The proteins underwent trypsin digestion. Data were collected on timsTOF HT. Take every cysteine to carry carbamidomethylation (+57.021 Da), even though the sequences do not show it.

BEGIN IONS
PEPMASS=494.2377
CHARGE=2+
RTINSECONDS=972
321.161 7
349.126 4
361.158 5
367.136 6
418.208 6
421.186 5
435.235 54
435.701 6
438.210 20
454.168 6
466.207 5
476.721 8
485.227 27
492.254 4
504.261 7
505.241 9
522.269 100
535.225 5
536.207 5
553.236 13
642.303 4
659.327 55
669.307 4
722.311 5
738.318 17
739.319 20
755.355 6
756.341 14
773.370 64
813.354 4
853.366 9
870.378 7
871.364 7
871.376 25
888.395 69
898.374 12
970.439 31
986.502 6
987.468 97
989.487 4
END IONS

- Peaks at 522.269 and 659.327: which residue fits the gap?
  Here the gap is 137.058, a match for histidine (H) with its residue mass of 137.059.

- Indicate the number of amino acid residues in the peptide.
  Its length is 8 residues.

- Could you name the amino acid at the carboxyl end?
  Arginine, R.

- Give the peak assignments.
  y3 435.235, y4 522.269, y5 659.327, y6 773.370, y7 888.395, b4 466.207, b5 553.236, b7 813.354, y3-NH3 418.208, y4-H2O 504.261, y4-NH3 505.241, y5-NH3 642.303, y6-H2O 755.355, y6-NH3 756.341, y7-NH3 871.364, y7-H2O²⁺ 435.701, b5-H2O 535.225, b5-NH3 536.207, a4 438.210, p-H2O²⁺ 485.227, p 987.468, int(DNH) 367.136, int(DNHS) 454.168

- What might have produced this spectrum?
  {"VDNHSPYR": "high, 99%"}

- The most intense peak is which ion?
  Identity of m/z 522.269: y4 - the last 4 residues (SPYR), charge 1+.

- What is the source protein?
  OmpA family protein (D1631_16055, A0A3M7TKZ9), residues 155 to 162 (other genes whose proteins hold it: 5).

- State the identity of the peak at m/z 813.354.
  The annotation at m/z 813.354 is b7, which stands for the first 7 residues (VDNHSPY), charge 1+.